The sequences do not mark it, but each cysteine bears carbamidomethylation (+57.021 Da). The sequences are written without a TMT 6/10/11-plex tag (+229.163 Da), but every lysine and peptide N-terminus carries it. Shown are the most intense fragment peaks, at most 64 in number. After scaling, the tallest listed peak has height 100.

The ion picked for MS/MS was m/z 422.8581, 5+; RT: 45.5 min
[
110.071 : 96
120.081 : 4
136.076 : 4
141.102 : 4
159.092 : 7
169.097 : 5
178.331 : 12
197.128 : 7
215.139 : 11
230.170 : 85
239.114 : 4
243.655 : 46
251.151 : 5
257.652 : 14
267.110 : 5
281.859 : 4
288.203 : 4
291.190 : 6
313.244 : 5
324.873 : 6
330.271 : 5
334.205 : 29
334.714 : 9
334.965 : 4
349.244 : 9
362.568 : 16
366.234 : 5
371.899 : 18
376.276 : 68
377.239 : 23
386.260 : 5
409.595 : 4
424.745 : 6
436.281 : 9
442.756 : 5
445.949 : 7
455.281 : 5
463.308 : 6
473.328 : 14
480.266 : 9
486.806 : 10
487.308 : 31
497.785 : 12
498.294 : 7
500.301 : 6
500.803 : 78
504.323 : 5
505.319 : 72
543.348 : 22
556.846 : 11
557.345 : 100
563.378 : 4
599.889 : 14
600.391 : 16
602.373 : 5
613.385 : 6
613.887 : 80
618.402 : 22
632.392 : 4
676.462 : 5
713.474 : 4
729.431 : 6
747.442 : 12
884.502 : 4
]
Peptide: FHKEIIHELEK - confident
Chemical formula: C90[13C]12H163N20[15N]3O24; Mass error: -0.7 ppm; Bond coverage: 10 of 10; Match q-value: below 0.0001; Protein: BAR/IMD domain-containing adapter protein 2-like 1 (BAIAP2L1, Q9UHR4); Position in protein: 96-106; Species: Homo sapiens; Precursor neutral mass: 2109.254 Da; Order not fixed by the main ion series: none
Ion assignments:
ion	m/z
immonium H	110.071
immonium F	120.081
cleaved tag	230.170
internal HE-CO	239.114
internal IH	251.151
b2 2+	257.652
internal HE	267.110
b3 3+	291.190
b4 3+	334.205
a1	349.244
b5 3+	371.899
y1	376.276
b1	377.239
b6 3+	409.595
b3 2+	436.281
y5 2+	442.756
b7 3+	455.281
y2-H2O	487.308
b8 3+	498.294
b4 2+	500.803
y2	505.319
b5 2+	557.345
y3-H2O	600.391
b6 2+	613.887
y3	618.402
internal KEII	713.474
y4-H2O	729.431
y4	747.442
y5	884.502

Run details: Biological source: Homo sapiens. For digestion, trypsin was used. Acquisition: HCD on Orbitrap Fusion Lumos.